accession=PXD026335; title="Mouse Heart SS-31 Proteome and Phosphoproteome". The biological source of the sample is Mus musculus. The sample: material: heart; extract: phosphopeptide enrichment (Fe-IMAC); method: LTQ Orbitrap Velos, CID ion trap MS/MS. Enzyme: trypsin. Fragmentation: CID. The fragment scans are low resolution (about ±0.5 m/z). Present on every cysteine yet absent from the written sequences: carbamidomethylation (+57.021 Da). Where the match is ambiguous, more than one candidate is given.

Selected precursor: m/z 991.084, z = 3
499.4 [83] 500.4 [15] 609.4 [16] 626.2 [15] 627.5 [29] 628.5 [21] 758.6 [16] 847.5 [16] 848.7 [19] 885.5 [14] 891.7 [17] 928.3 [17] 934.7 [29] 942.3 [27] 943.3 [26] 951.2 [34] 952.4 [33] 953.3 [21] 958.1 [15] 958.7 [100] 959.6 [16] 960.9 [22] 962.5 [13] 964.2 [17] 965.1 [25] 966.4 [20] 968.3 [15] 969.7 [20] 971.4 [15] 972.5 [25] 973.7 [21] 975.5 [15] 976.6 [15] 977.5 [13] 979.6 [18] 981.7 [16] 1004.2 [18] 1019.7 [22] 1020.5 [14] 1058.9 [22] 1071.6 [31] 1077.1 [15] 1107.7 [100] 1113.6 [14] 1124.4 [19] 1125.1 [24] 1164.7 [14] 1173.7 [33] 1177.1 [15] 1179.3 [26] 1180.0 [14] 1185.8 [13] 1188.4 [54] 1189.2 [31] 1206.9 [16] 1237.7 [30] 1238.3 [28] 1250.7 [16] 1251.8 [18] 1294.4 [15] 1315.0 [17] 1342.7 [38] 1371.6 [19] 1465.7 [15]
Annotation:
m/z 499.4: y5
m/z 758.6: y7 +MQ
m/z 1019.7: y9 +NF
m/z 1250.7: y11 +AC
m/z 951.2: y17^2
m/z 885.5: b10
m/z 1071.6: b12 +DA
m/z 1107.7: b22^2
m/z 928.3: b20-H3PO4^2
m/z 1188.4: b24-H3PO4^2
m/z 609.4: b8-H2O or y6-H2O
m/z 627.5: y6 or b8
m/z 1124.4: b23-H3PO4^2 or y21-H3PO4^2
m/z 958.7: parent-H3PO4^3
m/z 500.4: y5 isotope
m/z 1020.5: y9 isotope
First choice: AGGAESGPEEDALS(ph)LGAEACNFMQPLGGR (more likely than not) or AGGAES(ph)GPEEDALSLGAEACNFMQPLGGR (less likely)
Protein match: Synaptopodin 2-like protein (Synpo2l, Q8BWB1) | Location: 662-690 | Organism: Mus musculus